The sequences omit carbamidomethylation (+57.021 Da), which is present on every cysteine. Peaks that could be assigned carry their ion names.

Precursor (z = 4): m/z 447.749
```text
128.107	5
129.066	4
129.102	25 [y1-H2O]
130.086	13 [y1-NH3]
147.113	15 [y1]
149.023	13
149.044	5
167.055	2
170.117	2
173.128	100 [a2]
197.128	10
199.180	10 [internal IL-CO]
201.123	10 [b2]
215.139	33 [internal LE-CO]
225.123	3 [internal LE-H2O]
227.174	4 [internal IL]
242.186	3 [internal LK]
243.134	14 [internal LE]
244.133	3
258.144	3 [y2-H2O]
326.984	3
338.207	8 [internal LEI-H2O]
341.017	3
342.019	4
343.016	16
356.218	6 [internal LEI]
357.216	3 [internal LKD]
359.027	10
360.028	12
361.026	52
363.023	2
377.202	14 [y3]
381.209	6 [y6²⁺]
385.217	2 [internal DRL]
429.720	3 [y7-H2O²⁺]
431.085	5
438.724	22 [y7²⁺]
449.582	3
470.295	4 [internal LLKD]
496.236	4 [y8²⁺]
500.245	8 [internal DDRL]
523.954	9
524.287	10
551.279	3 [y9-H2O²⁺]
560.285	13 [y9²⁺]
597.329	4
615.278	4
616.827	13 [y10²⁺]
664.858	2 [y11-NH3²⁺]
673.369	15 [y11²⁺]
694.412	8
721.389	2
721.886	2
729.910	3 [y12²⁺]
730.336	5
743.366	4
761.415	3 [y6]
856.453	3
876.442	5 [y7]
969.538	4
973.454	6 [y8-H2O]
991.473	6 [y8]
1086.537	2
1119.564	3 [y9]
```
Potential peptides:
  SLEILLKDDRLDTEK (0.99)
Share of listed intensity explained: 65%; Backbone bonds with an ion: 10 of 14

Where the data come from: Sample organism: Homo sapiens. Peptides were produced with trypsin as the protease. Fragmentation mode: HCD.